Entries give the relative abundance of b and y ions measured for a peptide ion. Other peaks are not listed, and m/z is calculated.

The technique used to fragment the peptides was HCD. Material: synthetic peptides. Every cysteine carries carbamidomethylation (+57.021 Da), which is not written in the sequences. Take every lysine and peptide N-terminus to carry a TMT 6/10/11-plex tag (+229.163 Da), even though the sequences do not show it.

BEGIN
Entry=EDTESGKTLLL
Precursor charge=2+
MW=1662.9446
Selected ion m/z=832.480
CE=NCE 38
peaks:
245.186 / 30 y2
359.213 / 300 b1
474.240 / 749 b2
575.287 / 130 b3
603.324 / 350 b7++
653.848 / 739 b8++
704.330 / 250 b4
710.390 / 999 b9++
766.932 / 699 b10++
791.362 / 120 b5
816.576 / 60 y5
848.383 / 70 b6
873.597 / 80 y6
960.629 / 130 y7
1089.672 / 50 y8
1190.719 / 150 y9
1305.746 / 80 y10
END

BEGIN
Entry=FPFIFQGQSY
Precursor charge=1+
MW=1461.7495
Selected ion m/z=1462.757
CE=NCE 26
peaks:
377.239 / 400 b1
474.291 / 40 b2
582.252 / 50 y5
621.360 / 340 b3
729.320 / 110 y6
734.444 / 879 b4
842.404 / 20 y7
881.512 / 739 b5
1009.571 / 879 b6
1066.592 / 320 b7
1086.526 / 999 y9
1194.651 / 679 b8
1281.683 / 509 b9
END

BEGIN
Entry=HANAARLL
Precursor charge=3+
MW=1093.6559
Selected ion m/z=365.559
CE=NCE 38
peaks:
132.102 / 30 y1
184.118 / 440 b1++
219.637 / 30 b2++
245.186 / 40 y2
276.658 / 180 b3++
312.177 / 60 b4++
367.229 / 999 b1
401.287 / 90 y3
438.266 / 140 b2
472.324 / 220 y4
543.361 / 230 y5
552.309 / 50 b3
623.346 / 20 b4
657.404 / 140 y6
694.383 / 20 b5
728.441 / 30 y7
END